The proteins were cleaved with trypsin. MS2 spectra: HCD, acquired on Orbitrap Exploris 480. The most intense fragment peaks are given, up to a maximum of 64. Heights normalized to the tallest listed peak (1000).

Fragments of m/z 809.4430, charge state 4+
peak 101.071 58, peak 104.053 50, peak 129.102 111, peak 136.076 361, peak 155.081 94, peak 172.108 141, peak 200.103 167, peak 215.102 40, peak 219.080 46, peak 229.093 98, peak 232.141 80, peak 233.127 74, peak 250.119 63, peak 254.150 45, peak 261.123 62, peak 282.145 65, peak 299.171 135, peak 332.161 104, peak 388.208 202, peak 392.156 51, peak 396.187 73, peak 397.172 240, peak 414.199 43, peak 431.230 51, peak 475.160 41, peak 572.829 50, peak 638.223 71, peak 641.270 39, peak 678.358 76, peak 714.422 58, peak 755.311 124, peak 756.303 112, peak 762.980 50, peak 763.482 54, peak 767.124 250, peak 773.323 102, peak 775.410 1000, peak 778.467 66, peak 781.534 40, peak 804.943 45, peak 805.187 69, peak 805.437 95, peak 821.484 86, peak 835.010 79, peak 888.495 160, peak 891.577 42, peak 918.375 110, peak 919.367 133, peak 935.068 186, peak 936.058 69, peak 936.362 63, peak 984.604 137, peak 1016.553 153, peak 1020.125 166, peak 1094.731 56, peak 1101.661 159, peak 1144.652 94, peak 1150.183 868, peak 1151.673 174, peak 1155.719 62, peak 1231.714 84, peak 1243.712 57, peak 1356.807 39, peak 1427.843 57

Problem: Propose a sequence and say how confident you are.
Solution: QAVDMNNYPYAVSLLKALVKQLPGFLEGR
Est. probability: 0.99
Close rivals: none

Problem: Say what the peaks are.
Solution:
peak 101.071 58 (a1), peak 104.053 50 (imm(M)), peak 129.102 111 (?), peak 136.076 361 (imm(Y)), peak 155.081 94 (PG internal), peak 172.108 141 (a2), peak 200.103 167 (b2), peak 215.102 40 (VD internal), peak 219.080 46 (?), peak 229.093 98 (NN internal), peak 232.141 80 (y2), peak 233.127 74 (YP-CO internal), peak 250.119 63 (?), peak 254.150 45 (?), peak 261.123 62 (YP internal), peak 282.145 65 (b3-NH3), peak 299.171 135 (b3), peak 332.161 104 (PYA internal), peak 388.208 202 (y7++), peak 392.156 51 (NNY internal), peak 396.187 73 (b4-H2O), peak 397.172 240 (b4-NH3), peak 414.199 43 (b4), peak 431.230 51 (PYAV internal), peak 475.160 41 (DMNN internal), peak 572.829 50 (y10++), peak 638.223 71 (?), peak 641.270 39 (b6-H2O), peak 678.358 76 (y6), peak 714.422 58 (y13++), peak 755.311 124 (b7-H2O), peak 756.303 112 (b7-NH3), peak 762.980 50 (?), peak 763.482 54 (?), peak 767.124 250 (y21+++), peak 773.323 102 (b7), peak 775.410 1000 (y7), peak 778.467 66 (y14++), peak 781.534 40 (?), peak 804.943 45 (precursor-H2O++++), peak 805.187 69 (precursor-NH3++++), peak 805.437 95 (precursor-NH3++++ isotope), peak 821.484 86 (y22+++), peak 835.010 79 (y15++), peak 888.495 160 (y8), peak 891.577 42 (?), peak 918.375 110 (b8-H2O), peak 919.367 133 (b8-NH3), peak 935.068 186 (y17++), peak 936.058 69 (?), peak 936.362 63 (?), peak 984.604 137 (y18++), peak 1016.553 153 (y9), peak 1020.125 166 (y19++), peak 1094.731 56 (?), peak 1101.661 159 (y20++), peak 1144.652 94 (y10), peak 1150.183 868 (y21++), peak 1151.673 174 (?), peak 1155.719 62 (?), peak 1231.714 84 (y22++), peak 1243.712 57 (y11), peak 1356.807 39 (y12), peak 1427.843 57 (y13)

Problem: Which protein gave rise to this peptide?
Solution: Tetratricopeptide repeat protein (Amuc_1443, B2UKZ2), residues 23 to 51.

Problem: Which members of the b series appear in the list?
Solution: b2, b3, b4 and b7.

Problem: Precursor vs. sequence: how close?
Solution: Against the calculated m/z of 809.4390, the error is +4.9 ppm.